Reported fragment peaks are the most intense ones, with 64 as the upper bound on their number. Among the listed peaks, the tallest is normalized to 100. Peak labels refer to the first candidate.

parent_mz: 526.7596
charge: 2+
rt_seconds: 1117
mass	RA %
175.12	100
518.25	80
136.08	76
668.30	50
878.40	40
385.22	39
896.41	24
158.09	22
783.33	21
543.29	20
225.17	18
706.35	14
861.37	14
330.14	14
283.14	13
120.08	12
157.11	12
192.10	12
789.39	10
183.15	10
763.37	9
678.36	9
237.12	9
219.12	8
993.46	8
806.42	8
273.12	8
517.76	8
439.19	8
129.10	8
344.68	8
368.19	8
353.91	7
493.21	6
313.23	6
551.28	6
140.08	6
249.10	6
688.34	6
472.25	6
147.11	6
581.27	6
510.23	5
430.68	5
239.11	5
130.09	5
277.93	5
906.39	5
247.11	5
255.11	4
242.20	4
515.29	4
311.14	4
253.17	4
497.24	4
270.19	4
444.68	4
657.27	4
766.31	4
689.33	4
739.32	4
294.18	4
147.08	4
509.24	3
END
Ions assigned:
175.12: y1 +R
510.23: y4 +YGD
581.27: y5 +A
668.30: y6 +S
783.33: y7 +D
896.41: y8 +I
270.19: b2 +RI
385.22: b3 +D
472.25: b4 +S
543.29: b5 +A
706.35: b6 +Y
763.37: b7 +G
878.40: b8 +D
157.11: y1-H2O
158.09: y1-NH3
273.12: y2-NH3
330.14: y3-NH3
493.21: y4-NH3
247.11: y4-NH3 2+
253.17: b2-NH3
368.19: b3-NH3
688.34: b6-H2O
689.33: b6-NH3
344.68: b6-H2O 2+
861.37: b8-NH3
242.20: a2
515.29: a5
678.36: a6
517.76: precursor-H2O 2+
518.25: precursor-NH3 2+
136.08: imm Y
Leading candidate: RIDSAYGDR
Probability correct: 0.99
Chemical formula: C43H69N15O16
Monoisotopic mass: 1051.5047 Da
Precursor error: -0.0 ppm
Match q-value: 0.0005
Measured neutral mass: 1051.505 Da

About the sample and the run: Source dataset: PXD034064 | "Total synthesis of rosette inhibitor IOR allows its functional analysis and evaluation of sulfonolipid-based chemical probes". Cleavage enzyme: trypsin.